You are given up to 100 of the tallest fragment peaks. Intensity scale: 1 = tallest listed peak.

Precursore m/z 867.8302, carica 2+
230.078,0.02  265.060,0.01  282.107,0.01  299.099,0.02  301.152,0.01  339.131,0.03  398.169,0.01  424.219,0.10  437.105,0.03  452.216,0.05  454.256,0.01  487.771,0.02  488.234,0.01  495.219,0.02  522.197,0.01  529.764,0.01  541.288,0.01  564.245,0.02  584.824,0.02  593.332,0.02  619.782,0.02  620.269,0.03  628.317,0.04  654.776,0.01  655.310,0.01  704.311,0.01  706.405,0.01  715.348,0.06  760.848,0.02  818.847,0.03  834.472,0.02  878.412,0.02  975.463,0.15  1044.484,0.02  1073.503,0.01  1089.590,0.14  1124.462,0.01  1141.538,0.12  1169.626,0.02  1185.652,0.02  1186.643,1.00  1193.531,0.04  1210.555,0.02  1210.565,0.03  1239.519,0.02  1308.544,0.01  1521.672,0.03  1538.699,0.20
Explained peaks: {"975.463": "y8", "1141.538": "y10-98", "715.348": "y6", "628.317": "y5", "620.269": "y10^2+", "818.847": "p-98^2+", "230.078": "b3", "1044.484": "y9-98", "878.412": "y7", "1239.519": "y10", "495.219": "b6-98", "654.776": "y11-98^2+", "541.288": "y4", "1308.544": "y11-98", "704.311": "y12-98^2+", "488.234": "y8^2+", "1124.462": "y9-18", "454.256": "y3", "398.169": "b5-98"}
Leading candidate: GGDVS(ph)PS(ph)PYSSSSWR(+6)
Estimated confidence: 99%
Competing matches: -
Mods: phosphorylation on S5, phosphorylation on S7 and a heavy SILAC label on R15
Precursor mass error: +1.6 ppm
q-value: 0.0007
Taxon: Homo sapiens

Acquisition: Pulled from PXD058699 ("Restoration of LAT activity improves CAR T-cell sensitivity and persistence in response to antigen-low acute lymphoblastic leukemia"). The sample comes from Homo sapiens. Proteins were subjected to digestion with trypsin. The spectra were recorded on Q Exactive HF-X. The software merged each recognised isotope cluster into one peak at charge 1.